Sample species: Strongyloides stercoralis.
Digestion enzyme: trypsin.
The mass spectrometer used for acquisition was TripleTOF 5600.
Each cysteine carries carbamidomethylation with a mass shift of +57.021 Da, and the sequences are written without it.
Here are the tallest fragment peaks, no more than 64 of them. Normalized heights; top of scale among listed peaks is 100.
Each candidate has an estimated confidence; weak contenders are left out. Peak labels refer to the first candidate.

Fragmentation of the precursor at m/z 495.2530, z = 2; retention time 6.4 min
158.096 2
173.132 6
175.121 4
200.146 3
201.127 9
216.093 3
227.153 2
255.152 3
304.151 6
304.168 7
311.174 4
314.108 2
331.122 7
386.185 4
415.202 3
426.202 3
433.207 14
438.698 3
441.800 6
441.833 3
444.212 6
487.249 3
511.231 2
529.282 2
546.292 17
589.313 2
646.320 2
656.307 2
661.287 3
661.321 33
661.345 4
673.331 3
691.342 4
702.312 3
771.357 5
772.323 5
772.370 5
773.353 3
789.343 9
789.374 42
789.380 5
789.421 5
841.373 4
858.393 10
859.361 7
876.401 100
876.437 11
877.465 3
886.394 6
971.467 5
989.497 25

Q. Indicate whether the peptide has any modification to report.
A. No, there is none to report.

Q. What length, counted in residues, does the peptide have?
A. Number of residues: 8.

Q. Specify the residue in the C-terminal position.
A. Arginine, written R.

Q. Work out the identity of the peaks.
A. y1 +R 175.121, y2 +E 304.168, y3 +E 433.207, y4 +L 546.292, y5 +D 661.321, y6 +Q 789.374, y7 +S 876.401, b2 +IS 201.127, b4 +QD 444.212, y1-NH3 158.096, y3-H2O 415.202, y6-H2O 771.357, y6-H2O++ 386.185, y7-H2O 858.393, b3-H2O 311.174, b4-H2O 426.202, a2 173.132, precursor 989.497

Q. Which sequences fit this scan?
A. ISQDLEER
Confidence in the match: 99%

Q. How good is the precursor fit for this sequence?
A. Calculated m/z: 495.2485; error: +9.0 ppm.

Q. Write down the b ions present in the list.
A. b2 and b4.

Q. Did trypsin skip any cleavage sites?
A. No site was missed.

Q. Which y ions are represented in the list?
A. y1, y2, y3, y4, y5, y6 and y7.